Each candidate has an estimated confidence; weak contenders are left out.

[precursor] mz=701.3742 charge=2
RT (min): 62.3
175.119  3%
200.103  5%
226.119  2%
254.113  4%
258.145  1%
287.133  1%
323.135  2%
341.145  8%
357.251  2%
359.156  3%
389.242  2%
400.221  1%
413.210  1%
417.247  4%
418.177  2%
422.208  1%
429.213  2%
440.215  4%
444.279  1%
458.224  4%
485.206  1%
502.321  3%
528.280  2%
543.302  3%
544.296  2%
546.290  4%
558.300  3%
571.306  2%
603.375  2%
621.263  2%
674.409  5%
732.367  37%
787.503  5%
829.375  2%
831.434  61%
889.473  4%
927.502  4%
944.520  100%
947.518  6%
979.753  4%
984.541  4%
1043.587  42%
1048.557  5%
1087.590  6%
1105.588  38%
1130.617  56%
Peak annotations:
y1	175.119
b2-H2O	254.113
y2-NH3	287.133
b3-H2O	341.145
b3	359.156
y3-NH3	400.221
y3	417.247
internal WEL	429.213
b4-H2O	440.215
b4	458.224
y4-H2O	528.280
y4	546.290
b5	571.306
y5	732.367
y6	831.434
y7	944.520
y8	1043.587
y9	1130.617
Assignment: (fo)-DKSVLVWELER (70%); alternatively DK(fo)SVLVWELER (15%)
The site of the modification is ambiguous.
Precursor neutral mass: 1400.734 Da

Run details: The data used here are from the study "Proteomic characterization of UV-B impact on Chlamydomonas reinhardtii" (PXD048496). Sample species: Chlamydomonas reinhardtii. Experimental condition: material: cells, membrane-enriched pellet; treatment: UV-B; time: 16 h; medium: High Salt Medium. Proteins were subjected to digestion with trypsin. These spectra were measured on Q Exactive HF.